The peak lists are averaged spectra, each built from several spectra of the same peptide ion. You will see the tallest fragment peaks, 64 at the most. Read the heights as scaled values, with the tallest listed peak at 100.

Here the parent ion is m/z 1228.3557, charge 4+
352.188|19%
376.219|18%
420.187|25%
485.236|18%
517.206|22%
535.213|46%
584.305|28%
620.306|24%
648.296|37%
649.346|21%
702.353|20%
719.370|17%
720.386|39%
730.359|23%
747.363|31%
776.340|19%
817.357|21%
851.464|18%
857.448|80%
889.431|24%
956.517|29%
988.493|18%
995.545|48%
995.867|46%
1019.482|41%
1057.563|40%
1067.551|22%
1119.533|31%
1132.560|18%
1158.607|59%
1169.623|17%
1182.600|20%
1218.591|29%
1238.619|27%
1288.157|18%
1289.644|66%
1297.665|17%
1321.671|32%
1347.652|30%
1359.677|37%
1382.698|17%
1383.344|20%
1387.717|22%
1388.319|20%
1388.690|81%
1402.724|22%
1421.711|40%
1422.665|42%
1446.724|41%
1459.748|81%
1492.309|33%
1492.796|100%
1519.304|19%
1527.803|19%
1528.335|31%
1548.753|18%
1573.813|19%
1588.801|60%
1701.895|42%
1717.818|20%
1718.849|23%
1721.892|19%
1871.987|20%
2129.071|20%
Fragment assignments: 352.188 = y7-NH3++ | 376.219 = y3 | 420.187 = b4 | 517.206 = b5-H2O | 535.213 = b5 | 620.306 = a6 | 648.296 = b6 | 649.346 = y6 | 719.370 = a7 | 720.386 = y7 | 747.363 = b7 | 817.357 = b8-NH3 | 851.464 = y16++ | 857.448 = y8 | 956.517 = y9 | 995.545 = y28+++ | 995.867 = y28+++ 13C | 1019.482 = b10 | 1057.563 = y10 | 1067.551 = y20++ | 1158.607 = y11 | 1238.619 = y23++ | 1288.157 = y24++ | 1289.644 = y12 | 1321.671 = y37+++ | 1359.677 = y38+++ | 1387.717 = y26++ | 1388.690 = y39+++ | 1402.724 = y13 | 1421.711 = y40+++ | 1459.748 = y14 | 1492.796 = y28++ | 1519.304 = y29-H2O++ | 1528.335 = y29++ | 1548.753 = b29++ | 1588.801 = y15 | 1701.895 = y16 | 1717.818 = b32-NH3++ | 1721.892 = y32++ | 1871.987 = y18
Peptide candidates:
* YAGQDIVSNASC[Carbamidomethyl]TTNC[Carbamidomethyl]LAPLAKVINDN[Deamidated]FGIIEGLMTTVHATTATQK - 75%
* YAGQDIVSNASC[Carbamidomethyl]TTNC[Carbamidomethyl]LAPLAKVIN[Deamidated]DNFGIIEGLMTTVHATTATQK - 20%
Localization is not certain.
Taxon: Escherichia coli

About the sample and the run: Sample origin: Escherichia coli. Peptides were fragmented with HCD.